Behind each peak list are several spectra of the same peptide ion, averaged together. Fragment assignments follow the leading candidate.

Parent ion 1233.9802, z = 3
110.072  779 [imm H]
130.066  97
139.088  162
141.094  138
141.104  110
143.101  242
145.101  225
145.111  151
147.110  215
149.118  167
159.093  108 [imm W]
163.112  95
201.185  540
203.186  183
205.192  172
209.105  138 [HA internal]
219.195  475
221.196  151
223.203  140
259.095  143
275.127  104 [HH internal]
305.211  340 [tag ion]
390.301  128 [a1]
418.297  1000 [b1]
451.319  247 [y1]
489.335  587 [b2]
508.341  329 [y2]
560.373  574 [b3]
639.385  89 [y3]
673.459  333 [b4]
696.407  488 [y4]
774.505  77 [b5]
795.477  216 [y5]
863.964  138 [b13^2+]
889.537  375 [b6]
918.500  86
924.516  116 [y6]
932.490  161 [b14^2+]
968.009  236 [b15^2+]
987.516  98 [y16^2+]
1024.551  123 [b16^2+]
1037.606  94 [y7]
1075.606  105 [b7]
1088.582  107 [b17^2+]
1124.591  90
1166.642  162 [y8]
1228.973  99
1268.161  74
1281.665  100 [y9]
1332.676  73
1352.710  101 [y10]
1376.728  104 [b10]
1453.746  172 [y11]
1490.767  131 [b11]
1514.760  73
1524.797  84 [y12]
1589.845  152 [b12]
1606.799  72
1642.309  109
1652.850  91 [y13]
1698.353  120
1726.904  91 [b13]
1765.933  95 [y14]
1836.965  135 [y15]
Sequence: (itraq8)-LAAITDWTAENVHHAIQATADELEVGMGK(itraq8) 99%
Modified residues: an iTRAQ 8-plex tag on the N-terminus and an iTRAQ 8-plex tag on K29; Molecular formula: C148[13C]14H259N43[15N]2O51S; Calculated monoisotopic mass: 3698.9188 Da; Share of listed intensity explained: 67%; Backbone bonds with an ion: 26 of 28; Protein: Glutamate--tRNA ligase (gltX, P04805); Location: 395-423; Protein's organism: Escherichia coli; Residues whose order the peaks leave open: T8-E10

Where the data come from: The material is from Escherichia coli. Fragmentation: HCD.